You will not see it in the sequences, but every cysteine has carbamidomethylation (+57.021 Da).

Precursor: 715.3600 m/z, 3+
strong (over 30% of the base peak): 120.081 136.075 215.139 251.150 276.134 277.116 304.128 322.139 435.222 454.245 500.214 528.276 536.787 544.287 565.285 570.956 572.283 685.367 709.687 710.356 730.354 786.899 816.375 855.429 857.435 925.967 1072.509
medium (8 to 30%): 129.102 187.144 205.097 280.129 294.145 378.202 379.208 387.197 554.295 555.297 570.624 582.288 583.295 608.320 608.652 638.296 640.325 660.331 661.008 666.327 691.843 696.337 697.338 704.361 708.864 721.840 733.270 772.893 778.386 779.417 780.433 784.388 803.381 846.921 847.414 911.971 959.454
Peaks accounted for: y2 +QF at 294.15, y6 at 803.38, y8++ +LR at 536.79, y11++ +GSD at 666.33, y12++ +Q at 730.35, y13++ +L at 786.90, y14++ +H at 855.43, y15++ +I at 911.97, y15+++ at 608.32, b3 +ASY at 322.14, b4 +I at 435.22, b5 +H at 572.28, b6 +L at 685.37, b10 at 1072.51, b15++ at 857.44, b16++ +H at 925.97, y2-H2O at 276.13, y2-NH3 at 277.12, y8-NH3++ at 528.28, y12-NH3++ at 721.84, y13-NH3++ at 778.39, y14-NH3++ at 846.92, b3-H2O at 304.13, a5 at 544.29, precursor-NH3+++ at 709.69, int IH at 251.15, int HLQ at 379.21, Imm-F at 120.08, Imm-Y at 136.08
Sequence: ASYIHLQGSDLRPQFHQF
Confidence: 99%
Mods: none; Precursor mass error: -0.8 ppm; Explained intensity: 57%; Taxon: Homo sapiens; Measured neutral mass: 2143.058 Da; Stretches of unproven order: A1-Y3, G8-D10, L11-R12, P13-F15, Q17-F18

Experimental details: In terms of species, the sample is from Homo sapiens. Sample conditions: run type: fraction series; strain: HEK293; material: cells; fraction: 16. Note that fragmentation was by HCD.